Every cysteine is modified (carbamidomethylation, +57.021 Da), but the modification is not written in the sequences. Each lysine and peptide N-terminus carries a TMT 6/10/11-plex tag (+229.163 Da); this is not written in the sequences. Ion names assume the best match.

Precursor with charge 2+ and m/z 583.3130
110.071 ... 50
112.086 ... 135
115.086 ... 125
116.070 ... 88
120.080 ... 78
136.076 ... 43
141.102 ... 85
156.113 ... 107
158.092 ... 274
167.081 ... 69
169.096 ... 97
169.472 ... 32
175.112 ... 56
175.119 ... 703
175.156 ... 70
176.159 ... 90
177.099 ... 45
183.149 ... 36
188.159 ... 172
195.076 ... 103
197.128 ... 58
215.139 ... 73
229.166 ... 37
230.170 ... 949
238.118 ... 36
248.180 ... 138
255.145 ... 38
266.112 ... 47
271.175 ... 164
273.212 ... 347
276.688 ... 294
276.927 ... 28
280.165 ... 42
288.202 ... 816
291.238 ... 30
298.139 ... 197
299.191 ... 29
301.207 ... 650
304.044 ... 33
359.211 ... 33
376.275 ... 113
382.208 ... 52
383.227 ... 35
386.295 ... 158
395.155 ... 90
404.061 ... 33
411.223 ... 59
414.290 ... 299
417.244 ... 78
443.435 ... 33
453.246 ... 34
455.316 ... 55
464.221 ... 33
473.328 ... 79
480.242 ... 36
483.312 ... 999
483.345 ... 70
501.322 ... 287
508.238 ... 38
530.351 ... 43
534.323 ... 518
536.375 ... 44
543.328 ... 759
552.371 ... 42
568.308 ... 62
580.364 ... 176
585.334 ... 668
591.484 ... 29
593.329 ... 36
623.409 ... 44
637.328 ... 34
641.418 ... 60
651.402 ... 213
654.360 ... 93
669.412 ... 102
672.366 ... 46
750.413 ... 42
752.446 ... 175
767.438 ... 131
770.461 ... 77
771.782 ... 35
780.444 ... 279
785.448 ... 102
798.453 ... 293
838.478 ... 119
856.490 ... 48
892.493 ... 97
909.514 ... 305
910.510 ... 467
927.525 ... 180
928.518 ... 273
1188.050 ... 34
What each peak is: 175.12 is y1 +R | 288.20 is y2 +L | 417.24 is y3 +E | 585.33 is y5 +PA | 301.21 is b1 +A | 414.29 is b2 +L | 158.09 is y1-NH3 | 271.18 is y2-NH3 | 568.31 is y5-NH3 | 654.36 is y6-H3PO4 | 767.44 is y7-H3PO4 | 483.31 is b3-H3PO4 | 580.36 is b4-H3PO4 | 651.40 is b5-H3PO4 | 780.44 is b6-H3PO4 | 273.21 is a1 | 386.30 is a2 | 534.32 is precursor-H3PO4++ | 141.10 is int PA-CO | 169.10 is int PA | 298.14 is int PAE | 411.22 is int PAEL | 112.09 is imm R-NH3 | 230.17 is tag ion
Sequence: ALS(ph)PAELR (confident)
Modified residues: phosphorylation on S3; Chemical formula: C45[13C]4H86N12[15N]O17P; Matched intensity: 55%; Cleavages seen: 6 of 7; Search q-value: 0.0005; Observed mass: 1164.611 Da

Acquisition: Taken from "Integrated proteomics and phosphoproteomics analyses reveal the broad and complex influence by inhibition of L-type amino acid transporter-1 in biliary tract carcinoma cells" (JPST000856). Origin (species): Homo sapiens. Cells treated with JPH203 for 1 day; proteins digested, TMT-labelled, phosphopeptides enriched by immobilized metal affinity chromatography (IMAC) or whole proteome analysed; fractionated; LC-MS/MS on Q Exactive with MS2-based TMT quantitation. Proteins were digested with trypsin. MS used: Q Exactive.